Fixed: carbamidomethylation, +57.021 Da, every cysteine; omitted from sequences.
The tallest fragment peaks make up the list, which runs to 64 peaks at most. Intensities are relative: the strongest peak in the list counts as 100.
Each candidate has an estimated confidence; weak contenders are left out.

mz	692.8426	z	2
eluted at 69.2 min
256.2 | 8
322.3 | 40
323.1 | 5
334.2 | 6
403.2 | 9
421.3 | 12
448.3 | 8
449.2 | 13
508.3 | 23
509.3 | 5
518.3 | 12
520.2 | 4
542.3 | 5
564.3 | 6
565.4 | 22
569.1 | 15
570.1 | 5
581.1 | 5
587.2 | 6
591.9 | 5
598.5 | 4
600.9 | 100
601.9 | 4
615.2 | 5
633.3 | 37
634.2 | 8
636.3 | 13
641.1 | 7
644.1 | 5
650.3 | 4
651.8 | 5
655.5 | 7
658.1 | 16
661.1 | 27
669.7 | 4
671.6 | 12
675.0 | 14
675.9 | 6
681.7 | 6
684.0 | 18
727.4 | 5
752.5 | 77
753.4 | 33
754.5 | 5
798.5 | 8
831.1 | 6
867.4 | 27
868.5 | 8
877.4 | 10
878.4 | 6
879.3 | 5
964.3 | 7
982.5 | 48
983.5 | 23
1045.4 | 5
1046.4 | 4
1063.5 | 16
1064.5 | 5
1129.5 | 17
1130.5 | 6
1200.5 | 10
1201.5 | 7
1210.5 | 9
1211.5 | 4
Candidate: LAAM[+15.9949]DDPFSVFR
Estimated confidence: secure, 99%
Modified residues: oxidation on M4
Formula: C62H93N15O19S
Monoisotopic mass: 1383.6493 Da
Explained intensity: 74%
Bonds covered: 11 of 11
Order not fixed by the main ion series: none
What each peak is:
256.2 | 8 b3
322.3 | 40 y2
323.1 | 5 n/a
334.2 | 6 n/a
403.2 | 9 b4
421.3 | 12 y3
448.3 | 8 n/a
449.2 | 13 n/a
508.3 | 23 y4
509.3 | 5 y4 13C
518.3 | 12 b5
520.2 | 4 n/a
542.3 | 5 n/a
564.3 | 6 n/a
565.4 | 22 y9²⁺
569.1 | 15 n/a
570.1 | 5 n/a
581.1 | 5 n/a
587.2 | 6 n/a
591.9 | 5 n/a
598.5 | 4 n/a
600.9 | 100 y10²⁺
601.9 | 4 n/a
615.2 | 5 b6-H2O
633.3 | 37 b6
634.2 | 8 b6 13C
636.3 | 13 y11²⁺
641.1 | 7 n/a
644.1 | 5 n/a
650.3 | 4 n/a
651.8 | 5 n/a
655.5 | 7 y5
658.1 | 16 n/a
661.1 | 27 n/a
669.7 | 4 n/a
671.6 | 12 n/a
675.0 | 14 n/a
675.9 | 6 n/a
681.7 | 6 n/a
684.0 | 18 precursor-H2O²⁺
727.4 | 5 n/a
752.5 | 77 y6
753.4 | 33 y6 13C
754.5 | 5 n/a
798.5 | 8 n/a
831.1 | 6 n/a
867.4 | 27 y7
868.5 | 8 y7 13C
877.4 | 10 b8
878.4 | 6 b8 13C
879.3 | 5 n/a
964.3 | 7 b9
982.5 | 48 y8
983.5 | 23 y8 13C
1045.4 | 5 b10-H2O
1046.4 | 4 b10-H2O 13C
1063.5 | 16 b10
1064.5 | 5 b10 13C
1129.5 | 17 y9
1130.5 | 6 y9 13C
1200.5 | 10 y10
1201.5 | 7 y10 13C
1210.5 | 9 b11
1211.5 | 4 b11 13C

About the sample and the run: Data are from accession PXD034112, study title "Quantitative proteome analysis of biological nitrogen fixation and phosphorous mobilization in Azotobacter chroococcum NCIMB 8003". Recorded for this sample: organism: Azotobacter chroococcum; strain: NCIMB 8003; material: cells. Digestion protease: trypsin. Instrument = Orbitrap Fusion; fragmentation = CID. Low-resolution MS/MS; allow 0.5 m/z on fragment masses.